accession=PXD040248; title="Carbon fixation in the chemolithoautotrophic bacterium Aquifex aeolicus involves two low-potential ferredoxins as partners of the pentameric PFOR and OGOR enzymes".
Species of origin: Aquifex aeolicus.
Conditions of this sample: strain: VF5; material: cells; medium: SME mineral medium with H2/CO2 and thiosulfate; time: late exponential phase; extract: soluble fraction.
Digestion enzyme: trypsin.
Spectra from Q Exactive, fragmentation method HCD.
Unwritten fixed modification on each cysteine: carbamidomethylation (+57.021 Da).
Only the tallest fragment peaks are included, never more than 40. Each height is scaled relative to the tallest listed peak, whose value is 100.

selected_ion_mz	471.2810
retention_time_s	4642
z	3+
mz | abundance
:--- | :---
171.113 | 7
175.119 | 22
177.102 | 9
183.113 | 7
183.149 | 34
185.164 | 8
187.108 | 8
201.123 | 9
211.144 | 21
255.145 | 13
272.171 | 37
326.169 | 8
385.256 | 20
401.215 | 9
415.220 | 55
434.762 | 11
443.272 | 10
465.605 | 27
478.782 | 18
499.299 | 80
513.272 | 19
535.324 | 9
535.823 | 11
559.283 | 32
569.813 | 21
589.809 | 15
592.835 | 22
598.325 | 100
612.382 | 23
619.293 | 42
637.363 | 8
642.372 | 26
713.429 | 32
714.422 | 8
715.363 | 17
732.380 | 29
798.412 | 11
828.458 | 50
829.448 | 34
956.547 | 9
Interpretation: KVDLKDTLNLPR - 99%
Modified residues: none | Calculated mass: 1410.8195 Da | Bond coverage: 11 of 11 | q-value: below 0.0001 | Species: Aquifex aeolicus | Precursor neutral mass: 1410.821 Da | Stretches of unproven order: none
What each peak is:
y4: 499.299
y7: 828.458
y2: 272.171
y6: 713.429
precursor-NH3^3: 465.605
y11^2: 642.372
y5: 612.382
y1: 175.119
y10^2: 592.835
b2-NH3: 211.144
y3: 385.256
y8^2: 478.782
y2-NH3: 255.145
y9^2+i: 535.823
y9^2: 535.324
y8: 956.547
b3-NH3: 326.169